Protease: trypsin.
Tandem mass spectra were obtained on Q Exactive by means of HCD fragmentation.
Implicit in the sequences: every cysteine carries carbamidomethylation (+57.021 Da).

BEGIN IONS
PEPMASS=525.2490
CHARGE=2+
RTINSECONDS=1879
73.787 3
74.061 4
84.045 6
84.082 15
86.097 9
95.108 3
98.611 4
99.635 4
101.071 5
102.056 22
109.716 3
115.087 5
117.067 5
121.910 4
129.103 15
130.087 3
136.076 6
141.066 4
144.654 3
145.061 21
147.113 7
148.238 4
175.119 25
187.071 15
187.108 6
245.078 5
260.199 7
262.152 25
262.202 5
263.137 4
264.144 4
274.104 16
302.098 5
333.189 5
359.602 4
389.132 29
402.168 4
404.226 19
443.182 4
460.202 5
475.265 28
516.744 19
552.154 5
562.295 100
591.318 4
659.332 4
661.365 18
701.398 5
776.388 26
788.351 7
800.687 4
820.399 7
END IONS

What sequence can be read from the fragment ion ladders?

A neutral mass of 1048.483 Da follows from the precursor at m/z 525.2490 with charge 2+.

y ions: C-terminus first, starting mass water plus a proton (19.018):
y1 175.119: +156.101 = R
y2 262.152: +87.033 = S
y3 333.189: +71.037 = A
y4 404.226: +71.037 = A
y5 475.265: +71.039 = A
y6 562.295: +87.030 = S
y7 661.365: +99.070 = V
y8 776.388: +115.023 = D
Beyond the last y ion, up to the whole peptide (MH+): 273.10 = a gap consistent with C(+57.02) + L/I, or S + W

b series, read from the N-terminus, starting from a proton (1.007):
b2 145.061: +144.054 = a gap consistent with G + S
b3 274.104: +129.043 = E
b4 389.132: +115.028 = D
b(n) 788.351: +399.219 = a stretch of undetermined residues
The whole peptide (MH+ - H2O) lies 243.13 above the last b ion, matching a gap consistent with D + K, or R + S

What the steps support is [144.054 Da]EDVSAAASR; they leave the rest open.

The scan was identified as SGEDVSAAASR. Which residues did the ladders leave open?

144.054: SG, 144.053 by calculation
Peptide mass: 1048.479 Da (calculated).

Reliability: 99%
Identified fragments: 84.05 imm(E-H2O), 102.06 imm(E), 117.07 a2, 145.06 b2, 175.12 y1, 187.07 internal GE, 187.11 internal VS, 245.08 internal ED, 262.15 y2, 274.10 b3, 302.10 internal GED, 333.19 y3, 389.13 b4, 404.23 y4, 475.27 y5, 562.30 y6, 661.37 y7, 776.39 y8, 788.35 b9